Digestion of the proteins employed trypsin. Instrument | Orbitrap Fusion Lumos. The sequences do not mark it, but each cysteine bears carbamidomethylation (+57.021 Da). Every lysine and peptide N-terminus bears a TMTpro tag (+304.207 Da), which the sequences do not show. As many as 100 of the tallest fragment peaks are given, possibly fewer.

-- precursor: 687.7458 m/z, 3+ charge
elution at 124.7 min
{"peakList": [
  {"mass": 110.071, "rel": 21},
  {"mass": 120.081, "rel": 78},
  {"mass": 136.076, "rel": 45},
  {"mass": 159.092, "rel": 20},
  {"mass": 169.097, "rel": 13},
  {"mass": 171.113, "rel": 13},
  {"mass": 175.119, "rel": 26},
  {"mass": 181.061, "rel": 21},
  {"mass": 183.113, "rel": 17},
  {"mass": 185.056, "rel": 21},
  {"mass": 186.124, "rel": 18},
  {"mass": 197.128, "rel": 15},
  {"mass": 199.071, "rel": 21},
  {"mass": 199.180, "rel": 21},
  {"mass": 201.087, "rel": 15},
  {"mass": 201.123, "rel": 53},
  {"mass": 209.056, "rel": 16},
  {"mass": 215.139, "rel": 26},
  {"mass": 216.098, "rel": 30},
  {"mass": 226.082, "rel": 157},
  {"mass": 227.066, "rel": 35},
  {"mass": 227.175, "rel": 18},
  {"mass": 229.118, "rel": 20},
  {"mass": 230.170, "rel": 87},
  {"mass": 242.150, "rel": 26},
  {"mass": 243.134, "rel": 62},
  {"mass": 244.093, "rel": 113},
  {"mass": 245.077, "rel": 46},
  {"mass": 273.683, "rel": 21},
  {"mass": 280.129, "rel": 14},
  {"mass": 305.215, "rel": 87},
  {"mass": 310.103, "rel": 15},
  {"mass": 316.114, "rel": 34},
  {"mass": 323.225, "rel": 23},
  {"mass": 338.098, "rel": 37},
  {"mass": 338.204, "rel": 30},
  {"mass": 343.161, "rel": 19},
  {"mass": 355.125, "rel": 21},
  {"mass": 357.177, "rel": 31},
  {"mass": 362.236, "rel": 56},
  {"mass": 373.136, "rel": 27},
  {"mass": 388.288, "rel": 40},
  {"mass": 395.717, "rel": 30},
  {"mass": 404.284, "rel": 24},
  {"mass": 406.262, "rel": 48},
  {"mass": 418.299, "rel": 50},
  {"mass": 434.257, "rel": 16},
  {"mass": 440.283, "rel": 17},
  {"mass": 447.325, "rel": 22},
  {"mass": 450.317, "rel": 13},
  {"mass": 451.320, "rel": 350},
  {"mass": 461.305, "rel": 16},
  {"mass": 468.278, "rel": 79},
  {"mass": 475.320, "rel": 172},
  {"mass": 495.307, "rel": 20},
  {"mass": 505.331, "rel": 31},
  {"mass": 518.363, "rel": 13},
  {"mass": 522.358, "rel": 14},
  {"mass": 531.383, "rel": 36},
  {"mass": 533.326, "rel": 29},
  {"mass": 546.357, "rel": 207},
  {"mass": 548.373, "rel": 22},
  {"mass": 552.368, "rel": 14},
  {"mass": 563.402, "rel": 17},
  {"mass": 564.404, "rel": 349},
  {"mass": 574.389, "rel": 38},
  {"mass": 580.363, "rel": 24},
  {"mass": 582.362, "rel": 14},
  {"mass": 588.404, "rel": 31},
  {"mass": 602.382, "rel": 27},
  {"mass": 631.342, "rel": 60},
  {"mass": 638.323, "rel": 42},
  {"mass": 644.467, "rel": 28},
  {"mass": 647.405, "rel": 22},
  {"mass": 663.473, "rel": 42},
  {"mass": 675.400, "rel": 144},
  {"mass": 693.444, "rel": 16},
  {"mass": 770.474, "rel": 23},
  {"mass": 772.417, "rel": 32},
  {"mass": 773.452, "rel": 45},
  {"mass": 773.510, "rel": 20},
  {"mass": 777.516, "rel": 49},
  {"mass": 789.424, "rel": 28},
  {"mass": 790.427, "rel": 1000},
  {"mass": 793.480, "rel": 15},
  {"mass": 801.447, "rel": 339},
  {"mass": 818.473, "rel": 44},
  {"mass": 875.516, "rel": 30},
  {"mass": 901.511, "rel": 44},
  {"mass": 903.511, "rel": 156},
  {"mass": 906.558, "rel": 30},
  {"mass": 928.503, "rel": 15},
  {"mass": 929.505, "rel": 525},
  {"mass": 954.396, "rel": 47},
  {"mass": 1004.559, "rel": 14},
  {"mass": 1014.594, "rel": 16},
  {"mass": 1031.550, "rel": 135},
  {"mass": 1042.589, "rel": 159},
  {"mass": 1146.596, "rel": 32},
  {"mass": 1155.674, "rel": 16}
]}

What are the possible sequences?
1. YYGLQILENVIK (0.99)

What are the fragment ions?
m/z 451.320: y1
m/z 564.404: y2
m/z 663.473: y3
m/z 777.516: y4
m/z 906.558: y5
m/z 468.278: b1
m/z 631.342: b2
m/z 801.447: b4
m/z 929.505: b5
m/z 1042.589: b6
m/z 1155.674: b7
m/z 440.283: a1
m/z 773.452: a4
m/z 901.511: a5
m/z 1014.594: a6
m/z 343.161: int. ENV
m/z 357.177: int. LEN
m/z 136.076: imm. Y
m/z 305.215: tag ion

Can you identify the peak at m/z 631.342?
The peak at m/z 631.342 comes from b2, that is, the first 2 residues (YY), charge 1+.

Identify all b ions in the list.
b1, b2, b4, b5, b6 and b7.

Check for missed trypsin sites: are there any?
None present.

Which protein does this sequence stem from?
Exportin-1 (Xpo1, Q6P5F9), residues 77 to 88.